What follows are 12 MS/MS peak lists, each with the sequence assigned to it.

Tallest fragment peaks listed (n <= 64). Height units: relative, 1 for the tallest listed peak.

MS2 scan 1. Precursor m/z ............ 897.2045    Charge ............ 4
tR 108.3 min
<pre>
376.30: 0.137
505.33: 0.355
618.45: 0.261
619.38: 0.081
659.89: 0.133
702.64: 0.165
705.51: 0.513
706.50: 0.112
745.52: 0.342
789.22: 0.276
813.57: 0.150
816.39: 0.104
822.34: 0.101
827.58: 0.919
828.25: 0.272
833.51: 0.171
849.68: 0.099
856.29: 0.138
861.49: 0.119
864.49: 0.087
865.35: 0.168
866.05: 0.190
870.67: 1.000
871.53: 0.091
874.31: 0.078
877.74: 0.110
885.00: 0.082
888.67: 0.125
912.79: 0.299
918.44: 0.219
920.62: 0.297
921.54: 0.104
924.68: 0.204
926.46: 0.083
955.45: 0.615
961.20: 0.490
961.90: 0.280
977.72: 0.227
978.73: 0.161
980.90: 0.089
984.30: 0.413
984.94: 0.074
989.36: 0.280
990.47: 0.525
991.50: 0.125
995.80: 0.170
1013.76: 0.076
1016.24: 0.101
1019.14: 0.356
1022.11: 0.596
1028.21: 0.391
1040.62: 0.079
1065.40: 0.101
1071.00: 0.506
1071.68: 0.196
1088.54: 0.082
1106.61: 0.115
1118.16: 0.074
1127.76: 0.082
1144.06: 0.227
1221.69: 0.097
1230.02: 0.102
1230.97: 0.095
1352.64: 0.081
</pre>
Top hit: [TMT6plex]-TTSFFLNSPEK[TMT6plex]EHQEMDEGSQSLEK[TMT6plex]
Match confidence: very strong
Also possible: none
Mods: a TMT 6/10/11-plex tag on the N-terminus, a TMT 6/10/11-plex tag on K11 and a TMT 6/10/11-plex tag on K25; Order taken from the database: T1-F5, P9-K11, Q14-E15
Assignments:
y1: 376.30
y2: 505.33
y3: 618.45
y3 isotope: 619.38
y4: 705.51
y4 isotope: 706.50
b15(3+) or y15(3+): 745.52
b5: 813.57
b17(3+): 827.58
y5: 833.51
y18(3+): 849.68
b11(2+): 856.29
b18(3+): 870.67
y13(2+): 874.31
y6: 920.62
y6 isotope: 921.54
b6: 926.46
b21(3+): 961.20
y7: 977.72
y7 isotope: 978.73
b13(2+): 989.36
b22(3+): 990.47
b23(3+): 1028.21
b7: 1040.62
b24(3+): 1071.00
y8: 1106.61
b8: 1127.76
y9: 1221.69
y10: 1352.64

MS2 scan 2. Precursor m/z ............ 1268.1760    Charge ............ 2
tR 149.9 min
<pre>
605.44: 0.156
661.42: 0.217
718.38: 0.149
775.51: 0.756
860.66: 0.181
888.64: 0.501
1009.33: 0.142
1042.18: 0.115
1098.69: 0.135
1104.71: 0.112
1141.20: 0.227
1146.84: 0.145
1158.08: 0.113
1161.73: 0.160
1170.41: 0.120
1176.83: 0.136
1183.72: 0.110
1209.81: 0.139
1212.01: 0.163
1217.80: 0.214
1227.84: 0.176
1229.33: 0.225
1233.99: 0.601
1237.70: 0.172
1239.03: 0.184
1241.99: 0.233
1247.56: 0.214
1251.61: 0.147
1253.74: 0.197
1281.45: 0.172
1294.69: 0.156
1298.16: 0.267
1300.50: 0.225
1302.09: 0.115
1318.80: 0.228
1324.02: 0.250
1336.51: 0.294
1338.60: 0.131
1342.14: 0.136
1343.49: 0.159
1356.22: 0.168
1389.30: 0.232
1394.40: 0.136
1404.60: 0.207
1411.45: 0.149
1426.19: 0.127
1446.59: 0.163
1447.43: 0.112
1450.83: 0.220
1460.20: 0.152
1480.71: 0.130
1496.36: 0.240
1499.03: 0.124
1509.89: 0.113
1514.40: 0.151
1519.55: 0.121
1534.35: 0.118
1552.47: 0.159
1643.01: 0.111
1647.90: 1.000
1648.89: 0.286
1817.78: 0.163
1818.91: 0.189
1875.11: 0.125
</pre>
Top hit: [TMT6plex]-FEVLGIPFSLQLWDTAGQER
Match confidence: strong
Also possible: none
Mods: a TMT 6/10/11-plex tag on the N-terminus; Order taken from the database: F1-V3, P7-D14, T15-R20
Assignments:
b3: 605.44
y6: 661.42
b4: 718.38
b5: 775.51
a6: 860.66
b6: 888.64
a8: 1104.71
y14: 1647.90
y14 isotope: 1648.89
y16: 1817.78
y16 isotope: 1818.91
b14: 1875.11

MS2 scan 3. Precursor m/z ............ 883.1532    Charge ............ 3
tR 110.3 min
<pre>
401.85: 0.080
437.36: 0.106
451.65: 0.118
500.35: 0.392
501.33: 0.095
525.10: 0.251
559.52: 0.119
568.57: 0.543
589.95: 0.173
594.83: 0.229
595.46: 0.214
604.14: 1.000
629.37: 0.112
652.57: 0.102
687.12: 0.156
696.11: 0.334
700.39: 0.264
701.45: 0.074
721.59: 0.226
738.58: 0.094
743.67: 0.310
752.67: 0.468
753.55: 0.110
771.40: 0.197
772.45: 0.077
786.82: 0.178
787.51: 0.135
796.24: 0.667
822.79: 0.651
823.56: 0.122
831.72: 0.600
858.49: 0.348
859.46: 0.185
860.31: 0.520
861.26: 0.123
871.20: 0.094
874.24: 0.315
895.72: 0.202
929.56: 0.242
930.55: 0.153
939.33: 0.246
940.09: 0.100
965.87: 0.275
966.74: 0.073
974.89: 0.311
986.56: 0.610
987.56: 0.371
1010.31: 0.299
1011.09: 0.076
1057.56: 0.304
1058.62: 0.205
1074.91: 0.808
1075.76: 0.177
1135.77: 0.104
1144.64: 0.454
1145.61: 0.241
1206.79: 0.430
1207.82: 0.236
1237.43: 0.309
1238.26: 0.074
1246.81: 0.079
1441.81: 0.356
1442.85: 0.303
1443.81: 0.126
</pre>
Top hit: [TMT6plex]-K[TMT6plex]QSVFSAPSLSAGASAAEPLDR
Match confidence: very strong
Also possible: none
Mods: a TMT 6/10/11-plex tag on the N-terminus and a TMT 6/10/11-plex tag on K1; Order taken from the database: K1-S3, P19-D21
Assignments:
b3(2+): 401.85
b4(2+): 451.65
y4: 500.35
y4 isotope: 501.33
b5(2+): 525.10
a1: 559.52
b6(2+): 568.57
b7(2+): 604.14
y5: 629.37
b8(2+): 652.57
b9(2+): 696.11
y6: 700.39
y6 isotope: 701.45
y15(2+): 721.59
b10(2+): 752.67
y7: 771.40
y7 isotope: 772.45
b11(2+): 796.24
b12-H2O(2+): 822.79
b12(2+): 831.72
y8: 858.49
y8 isotope: 859.46
b13(2+): 860.31
y18(2+): 874.24
b14(2+): 895.72
y9: 929.56
y9 isotope: 930.55
b15(2+): 939.33
b16(2+): 974.89
y10: 986.56
y10 isotope: 987.56
b17(2+): 1010.31
y11: 1057.56
y11 isotope: 1058.62
b18(2+): 1074.91
b6: 1135.77
y12: 1144.64
y12 isotope: 1145.61
b7: 1206.79
b7 isotope: 1207.82
b21(2+): 1237.43
y15: 1441.81
y15 isotope: 1442.85

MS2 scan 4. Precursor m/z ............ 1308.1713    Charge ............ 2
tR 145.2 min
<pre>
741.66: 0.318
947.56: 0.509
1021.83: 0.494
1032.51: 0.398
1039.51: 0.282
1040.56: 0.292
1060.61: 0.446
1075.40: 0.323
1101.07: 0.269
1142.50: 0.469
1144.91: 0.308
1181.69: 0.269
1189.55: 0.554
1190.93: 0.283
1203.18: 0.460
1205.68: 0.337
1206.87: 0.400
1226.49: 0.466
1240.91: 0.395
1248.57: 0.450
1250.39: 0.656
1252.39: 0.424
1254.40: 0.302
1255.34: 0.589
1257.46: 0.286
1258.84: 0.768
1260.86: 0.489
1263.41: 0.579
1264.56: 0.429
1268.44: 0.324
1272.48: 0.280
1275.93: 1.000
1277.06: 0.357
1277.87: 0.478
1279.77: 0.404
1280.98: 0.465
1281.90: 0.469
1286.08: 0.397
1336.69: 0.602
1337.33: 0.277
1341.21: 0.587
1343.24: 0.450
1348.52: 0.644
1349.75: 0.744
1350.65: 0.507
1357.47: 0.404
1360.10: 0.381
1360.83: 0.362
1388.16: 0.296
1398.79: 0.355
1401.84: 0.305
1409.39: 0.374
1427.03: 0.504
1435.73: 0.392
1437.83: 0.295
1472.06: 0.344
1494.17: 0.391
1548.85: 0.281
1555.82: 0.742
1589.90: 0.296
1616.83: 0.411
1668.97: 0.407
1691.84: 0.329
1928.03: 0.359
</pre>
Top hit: [TMT6plex]-TDLEMQIESLNEELAYMK[TMT6plex]
Match confidence: strong
Also possible: none
Mods: a TMT 6/10/11-plex tag on the N-terminus and a TMT 6/10/11-plex tag on K18; Order taken from the database: T1-E4, M5-Q6, S9-L10, N11-L14, A15-K18
Assignments:
y4: 741.66
b6: 947.56
b7: 1060.61
b8: 1189.55
y8: 1226.49
y10: 1427.03
y11: 1555.82
y12: 1668.97
y14: 1928.03

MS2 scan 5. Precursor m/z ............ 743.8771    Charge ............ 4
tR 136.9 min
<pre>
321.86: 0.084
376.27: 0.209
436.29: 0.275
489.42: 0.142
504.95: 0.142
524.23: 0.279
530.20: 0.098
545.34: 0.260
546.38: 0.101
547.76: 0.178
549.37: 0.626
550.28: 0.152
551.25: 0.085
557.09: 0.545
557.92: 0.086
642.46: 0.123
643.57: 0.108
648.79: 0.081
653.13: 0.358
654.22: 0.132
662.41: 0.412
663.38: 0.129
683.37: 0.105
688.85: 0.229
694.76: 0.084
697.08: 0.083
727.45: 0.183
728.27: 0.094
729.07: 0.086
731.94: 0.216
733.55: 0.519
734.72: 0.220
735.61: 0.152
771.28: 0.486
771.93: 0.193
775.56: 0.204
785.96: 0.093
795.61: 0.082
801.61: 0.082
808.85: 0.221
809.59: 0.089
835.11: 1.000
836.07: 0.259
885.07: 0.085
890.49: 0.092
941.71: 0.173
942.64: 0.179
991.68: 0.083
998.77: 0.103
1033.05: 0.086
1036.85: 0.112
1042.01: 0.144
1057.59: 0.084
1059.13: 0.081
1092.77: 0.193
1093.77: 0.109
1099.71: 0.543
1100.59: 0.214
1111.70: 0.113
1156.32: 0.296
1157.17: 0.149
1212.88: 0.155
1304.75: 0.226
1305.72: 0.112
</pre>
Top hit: [TMT6plex]-QFHFTSWPDHGVPDTTDLLINFR
Match confidence: very strong
Also possible: none
Mods: a TMT 6/10/11-plex tag on the N-terminus; Order taken from the database: Q1-H3, F4-S6, W7-V12, P13-D17, N21-R23
Assignments:
b3(2+): 321.86
y3: 436.29
b6(2+): 489.42
y4: 549.37
y4 isotope: 550.28
b12(3+): 557.09
b3: 642.46
y11(2+): 653.13
y5: 662.41
y5 isotope: 663.38
b17(3+): 733.55
b18(3+): 771.28
y6: 775.56
b12(2+): 835.11
b5 or y7: 890.49
y8 or b15(2+): 991.68
y17(2+): 998.77
b16-H2O(2+) or y18-H2O(2+): 1033.05
b16(2+) or y18(2+): 1042.01
y19(2+) or y9: 1092.77
b17(2+): 1099.71
b18(2+): 1156.32
b19(2+): 1212.88
y11: 1304.75
y11 isotope: 1305.72

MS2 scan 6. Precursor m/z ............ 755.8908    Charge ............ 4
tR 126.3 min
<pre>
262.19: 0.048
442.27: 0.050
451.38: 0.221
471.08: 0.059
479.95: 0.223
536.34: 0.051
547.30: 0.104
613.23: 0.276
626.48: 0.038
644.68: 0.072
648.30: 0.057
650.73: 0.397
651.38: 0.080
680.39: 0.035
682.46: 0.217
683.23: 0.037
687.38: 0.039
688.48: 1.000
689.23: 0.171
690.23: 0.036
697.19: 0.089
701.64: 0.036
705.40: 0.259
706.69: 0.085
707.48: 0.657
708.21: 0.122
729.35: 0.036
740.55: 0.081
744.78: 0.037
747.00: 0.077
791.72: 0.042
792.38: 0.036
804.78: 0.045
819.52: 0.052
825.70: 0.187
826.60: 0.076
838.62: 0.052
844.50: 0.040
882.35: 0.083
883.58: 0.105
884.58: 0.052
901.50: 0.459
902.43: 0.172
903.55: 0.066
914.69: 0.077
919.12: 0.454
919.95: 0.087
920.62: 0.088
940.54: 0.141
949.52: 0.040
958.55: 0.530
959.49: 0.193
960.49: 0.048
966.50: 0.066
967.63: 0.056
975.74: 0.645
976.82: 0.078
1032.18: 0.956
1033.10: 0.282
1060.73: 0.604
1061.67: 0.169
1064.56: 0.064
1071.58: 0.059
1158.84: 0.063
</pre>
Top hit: [TMT6plex]-ESFSPEEK[TMT6plex]EEGELIGPVGTGLDSR
Match confidence: very strong
Also possible: none
Mods: a TMT 6/10/11-plex tag on the N-terminus and a TMT 6/10/11-plex tag on K8; Order taken from the database: E1-S4, P5-K8, E9-E12, P16-V17, G20-D22, S23-R24
Assignments:
y2: 262.19
y9(2+): 451.38
y10(2+): 479.95
y11(2+): 536.34
y5: 547.30
y6: 648.30
b4: 680.39
y7-H2O: 687.38
b8(2+): 697.19
y7: 705.40
y9-H2O: 883.58
y9: 901.50
y9 isotope: 902.43
b12(2+): 919.12
y10-H2O: 940.54
y10: 958.55
y10 isotope: 959.49
b13(2+): 975.74
b14(2+): 1032.18
b15(2+): 1060.73
y11: 1071.58
b17(2+): 1158.84

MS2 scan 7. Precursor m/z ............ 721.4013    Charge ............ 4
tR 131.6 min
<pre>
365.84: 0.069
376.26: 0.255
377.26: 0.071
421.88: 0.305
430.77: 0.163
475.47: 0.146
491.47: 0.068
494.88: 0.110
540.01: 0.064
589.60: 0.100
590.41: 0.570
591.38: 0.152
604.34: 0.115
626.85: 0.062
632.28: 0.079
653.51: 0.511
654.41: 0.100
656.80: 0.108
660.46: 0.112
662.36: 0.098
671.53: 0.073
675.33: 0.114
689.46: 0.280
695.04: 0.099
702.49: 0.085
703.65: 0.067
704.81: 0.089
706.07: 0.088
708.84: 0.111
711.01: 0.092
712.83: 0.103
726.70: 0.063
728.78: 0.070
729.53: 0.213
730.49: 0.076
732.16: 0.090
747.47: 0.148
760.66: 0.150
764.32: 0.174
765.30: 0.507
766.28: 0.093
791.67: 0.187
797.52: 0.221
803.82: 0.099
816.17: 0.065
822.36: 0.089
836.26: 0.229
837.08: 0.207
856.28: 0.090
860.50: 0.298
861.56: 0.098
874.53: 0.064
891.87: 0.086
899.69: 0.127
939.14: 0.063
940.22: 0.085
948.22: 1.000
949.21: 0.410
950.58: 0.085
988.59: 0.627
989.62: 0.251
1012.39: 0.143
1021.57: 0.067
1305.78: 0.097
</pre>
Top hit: [TMT6plex]-TTDISIQPPSAQLEVQAGQVDVK[TMT6plex]
Match confidence: strong
Also possible: none
Mods: a TMT 6/10/11-plex tag on the N-terminus and a TMT 6/10/11-plex tag on K23; Order taken from the database: T1-I4, P9-L13, V15-A17, G18-Q19
Assignments:
y1: 376.26
y1 isotope: 377.26
y2: 475.47
y3: 590.41
y3 isotope: 591.38
b4: 660.46
y4: 689.46
b5: 747.47
b13(2+): 791.67
b14(2+): 856.28
b6: 860.50
b6 isotope: 861.56
y6: 874.53
y15(2+): 899.69
y16-H2O(2+): 939.14
y16(2+): 948.22
b7: 988.59
b7 isotope: 989.62
y17(2+): 1012.39

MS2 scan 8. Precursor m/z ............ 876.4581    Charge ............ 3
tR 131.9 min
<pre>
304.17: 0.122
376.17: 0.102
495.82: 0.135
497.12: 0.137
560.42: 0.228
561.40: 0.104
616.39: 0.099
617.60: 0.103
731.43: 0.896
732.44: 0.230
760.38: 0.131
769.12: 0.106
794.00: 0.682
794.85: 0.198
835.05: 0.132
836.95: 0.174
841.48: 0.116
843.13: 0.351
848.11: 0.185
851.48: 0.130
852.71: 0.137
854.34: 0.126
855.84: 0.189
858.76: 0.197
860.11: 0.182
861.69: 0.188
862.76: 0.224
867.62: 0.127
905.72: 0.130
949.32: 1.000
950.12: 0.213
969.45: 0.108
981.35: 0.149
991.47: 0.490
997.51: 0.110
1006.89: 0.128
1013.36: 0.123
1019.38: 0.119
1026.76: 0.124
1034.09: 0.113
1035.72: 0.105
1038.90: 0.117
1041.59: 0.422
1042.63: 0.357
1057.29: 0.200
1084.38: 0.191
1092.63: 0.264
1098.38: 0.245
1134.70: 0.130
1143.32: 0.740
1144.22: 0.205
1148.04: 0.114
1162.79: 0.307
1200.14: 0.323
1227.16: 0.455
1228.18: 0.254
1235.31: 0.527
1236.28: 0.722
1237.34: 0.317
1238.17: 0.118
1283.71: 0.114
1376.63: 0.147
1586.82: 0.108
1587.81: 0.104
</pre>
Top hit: [TMT6plex]-ITATDFYPLQEEAK[TMT6plex]EEER
Match confidence: very strong
Also possible: none
Mods: a TMT 6/10/11-plex tag on the N-terminus and a TMT 6/10/11-plex tag on K14; Order taken from the database: F6-Y7, P8-L9, Q10-E11, A13-E15
Assignments:
y2: 304.17
y6(2+): 495.82
y7(2+): 560.42
b4: 616.39
b9-H2O(2+): 617.60
b5: 731.43
b5 isotope: 732.44
y11(2+): 794.00
y13(2+): 949.32
y14-H2O(2+): 997.51
y14(2+): 1006.89
b7: 1041.59
y15(2+): 1057.29
y16(2+): 1092.63
b15(2+): 1098.38
y17(2+): 1143.32
b16(2+): 1162.79
b17(2+): 1227.16
y9: 1376.63
y11: 1586.82
y11 isotope: 1587.81

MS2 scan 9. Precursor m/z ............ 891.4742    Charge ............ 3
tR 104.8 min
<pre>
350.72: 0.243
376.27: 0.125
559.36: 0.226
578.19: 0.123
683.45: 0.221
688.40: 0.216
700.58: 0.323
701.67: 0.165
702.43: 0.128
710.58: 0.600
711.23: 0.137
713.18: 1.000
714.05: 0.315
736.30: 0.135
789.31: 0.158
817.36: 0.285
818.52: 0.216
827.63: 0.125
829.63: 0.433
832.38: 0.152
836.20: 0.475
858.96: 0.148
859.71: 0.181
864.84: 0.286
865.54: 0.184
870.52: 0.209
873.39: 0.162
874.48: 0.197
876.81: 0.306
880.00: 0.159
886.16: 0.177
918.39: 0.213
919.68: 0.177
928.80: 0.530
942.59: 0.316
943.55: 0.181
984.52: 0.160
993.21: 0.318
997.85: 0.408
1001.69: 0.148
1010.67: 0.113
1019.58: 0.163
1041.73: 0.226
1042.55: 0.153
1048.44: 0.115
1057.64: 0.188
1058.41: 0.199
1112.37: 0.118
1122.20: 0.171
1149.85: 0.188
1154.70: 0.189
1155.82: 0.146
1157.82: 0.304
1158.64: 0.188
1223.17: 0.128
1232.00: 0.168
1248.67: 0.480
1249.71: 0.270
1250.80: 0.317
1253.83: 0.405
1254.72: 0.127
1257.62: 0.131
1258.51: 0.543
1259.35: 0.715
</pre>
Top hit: [TMT6plex]-EAEEETTNDNGVLVLEPARK[TMT6plex]
Match confidence: very strong
Also possible: none
Mods: a TMT 6/10/11-plex tag on the N-terminus and a TMT 6/10/11-plex tag on K20; Order taken from the database: N8-D9, N10-G11, P17-R19
Assignments:
y1: 376.27
b3: 559.36
y8(2+): 578.19
y4-NH3: 683.45
b4: 688.40
y4: 700.58
y4 isotope: 701.67
b11(2+): 710.58
y11(2+): 713.18
b5: 817.36
y13(2+): 827.63
y5: 829.63
b6: 918.39
y15(2+): 928.80
y6: 942.59
y6 isotope: 943.55
y16(2+): 993.21
b7: 1019.58
y7: 1041.73
y7 isotope: 1042.55
y17(2+): 1057.64
y18(2+): 1122.20
y8: 1154.70
y8 isotope: 1155.82
y19(2+): 1157.82
b9: 1248.67
b9 isotope: 1249.71
y9: 1253.83
y9 isotope: 1254.72

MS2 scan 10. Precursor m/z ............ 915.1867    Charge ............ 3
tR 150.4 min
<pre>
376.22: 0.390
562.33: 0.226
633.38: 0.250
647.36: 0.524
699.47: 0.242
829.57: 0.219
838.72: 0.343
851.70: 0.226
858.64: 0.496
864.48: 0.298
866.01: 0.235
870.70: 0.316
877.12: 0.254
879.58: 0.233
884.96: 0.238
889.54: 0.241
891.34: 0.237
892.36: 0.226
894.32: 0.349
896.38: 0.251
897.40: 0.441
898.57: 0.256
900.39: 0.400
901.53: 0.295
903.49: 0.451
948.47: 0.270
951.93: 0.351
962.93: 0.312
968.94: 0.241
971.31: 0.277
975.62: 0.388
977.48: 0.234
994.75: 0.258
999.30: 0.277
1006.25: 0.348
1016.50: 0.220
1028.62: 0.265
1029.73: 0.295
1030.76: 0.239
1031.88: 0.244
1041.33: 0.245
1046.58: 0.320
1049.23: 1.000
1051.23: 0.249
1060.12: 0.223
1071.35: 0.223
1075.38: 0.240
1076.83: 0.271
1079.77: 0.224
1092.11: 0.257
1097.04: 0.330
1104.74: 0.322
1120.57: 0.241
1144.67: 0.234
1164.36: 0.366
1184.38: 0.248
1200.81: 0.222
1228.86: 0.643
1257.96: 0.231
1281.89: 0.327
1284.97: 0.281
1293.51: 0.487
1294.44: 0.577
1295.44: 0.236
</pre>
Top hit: [TMT6plex]-NLELLSEIEQLIK[TMT6plex]DTEELR
Match confidence: strong
Also possible: none
Mods: a TMT 6/10/11-plex tag on the N-terminus and a TMT 6/10/11-plex tag on K13; Order taken from the database: L2-E3, L5-E7, I8-D14, T15-E16, L18-R19
Assignments:
y5: 647.36
b4: 699.47
y12(2+): 858.64
b7: 1028.62
b14(2+): 1049.23
y16(2+): 1079.77
b16(2+): 1164.36
y18(2+): 1200.81
b17(2+): 1228.86

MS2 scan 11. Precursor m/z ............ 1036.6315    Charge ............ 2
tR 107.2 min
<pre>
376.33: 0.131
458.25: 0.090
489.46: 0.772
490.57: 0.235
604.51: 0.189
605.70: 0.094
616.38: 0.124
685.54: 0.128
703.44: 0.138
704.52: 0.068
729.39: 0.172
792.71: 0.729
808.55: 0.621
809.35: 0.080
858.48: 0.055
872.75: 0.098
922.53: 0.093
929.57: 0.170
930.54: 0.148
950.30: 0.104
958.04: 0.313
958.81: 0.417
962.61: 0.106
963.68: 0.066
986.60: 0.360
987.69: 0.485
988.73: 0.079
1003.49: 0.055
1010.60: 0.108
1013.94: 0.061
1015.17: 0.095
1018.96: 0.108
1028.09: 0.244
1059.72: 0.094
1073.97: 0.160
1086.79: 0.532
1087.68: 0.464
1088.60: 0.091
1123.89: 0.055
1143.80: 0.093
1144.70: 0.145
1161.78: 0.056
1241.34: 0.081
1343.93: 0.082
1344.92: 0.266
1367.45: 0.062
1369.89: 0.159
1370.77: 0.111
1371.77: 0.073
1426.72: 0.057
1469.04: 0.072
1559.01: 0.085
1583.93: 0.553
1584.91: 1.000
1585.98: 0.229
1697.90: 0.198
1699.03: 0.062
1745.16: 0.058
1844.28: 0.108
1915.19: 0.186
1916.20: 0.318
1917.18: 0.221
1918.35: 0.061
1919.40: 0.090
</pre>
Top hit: [TMT6plex]-VEGTLK[TMT6plex]GPEVDLK[TMT6plex]
Match confidence: very strong
Also possible: none
Mods: a TMT 6/10/11-plex tag on the N-terminus, a TMT 6/10/11-plex tag on K6 and a TMT 6/10/11-plex tag on K13; Order taken from the database: G3-T4, P8-E9
Assignments:
y1: 376.33
b2: 458.25
y2: 489.46
y2 isotope: 490.57
y3: 604.51
y3 isotope: 605.70
b4: 616.38
y4-H2O or b9(2+): 685.54
y4: 703.44
y4 isotope: 704.52
b5: 729.39
b11(2+): 792.71
y12(2+): 872.75
y6: 929.57
y7: 986.60
b6: 1086.79
b6 isotope: 1087.68
b7: 1143.80
y8: 1343.93
b9: 1369.89
b9 isotope: 1370.77
b10: 1469.04
b11: 1583.93

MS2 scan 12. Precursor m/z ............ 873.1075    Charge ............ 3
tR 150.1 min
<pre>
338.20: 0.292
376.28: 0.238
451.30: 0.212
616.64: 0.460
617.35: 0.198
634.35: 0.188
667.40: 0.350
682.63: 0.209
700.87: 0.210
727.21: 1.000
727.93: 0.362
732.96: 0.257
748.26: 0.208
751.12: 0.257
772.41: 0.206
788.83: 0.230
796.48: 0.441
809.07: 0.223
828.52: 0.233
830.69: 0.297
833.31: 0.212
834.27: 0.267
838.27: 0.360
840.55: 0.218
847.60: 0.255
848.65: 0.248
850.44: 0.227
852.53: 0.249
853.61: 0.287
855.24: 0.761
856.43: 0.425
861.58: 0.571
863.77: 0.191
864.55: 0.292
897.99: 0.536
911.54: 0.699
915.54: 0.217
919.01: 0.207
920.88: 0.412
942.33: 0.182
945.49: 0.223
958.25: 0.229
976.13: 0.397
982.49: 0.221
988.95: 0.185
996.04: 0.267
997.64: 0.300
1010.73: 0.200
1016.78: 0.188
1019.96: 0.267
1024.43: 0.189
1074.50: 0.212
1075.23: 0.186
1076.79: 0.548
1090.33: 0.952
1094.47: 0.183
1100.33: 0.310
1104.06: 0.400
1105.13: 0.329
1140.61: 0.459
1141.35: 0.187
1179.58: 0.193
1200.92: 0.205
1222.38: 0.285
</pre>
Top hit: [TMT6plex]-YAVLDEATSALTEEVESELYR
Match confidence: strong
Also possible: none
Mods: a TMT 6/10/11-plex tag on the N-terminus; Order taken from the database: Y1-S9, A10-L11, E14-V15, S17-E18
Assignments:
y2: 338.20
y3: 451.30
y5: 667.40
b11(2+): 682.63
b12(2+): 732.96
y6: 796.48
b15(2+): 911.54
b16(2+): 976.13
b17-H2O(2+): 1010.73
y8: 1024.43
b18-H2O(2+): 1075.23
b19(2+): 1140.61
b9: 1179.58
b20(2+): 1222.38

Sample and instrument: Derived from Homo sapiens. The peptides come from proteins digested with trypsin. These are CID spectra acquired on Orbitrap Fusion. MS2 resolution: low (0.5 m/z tolerance).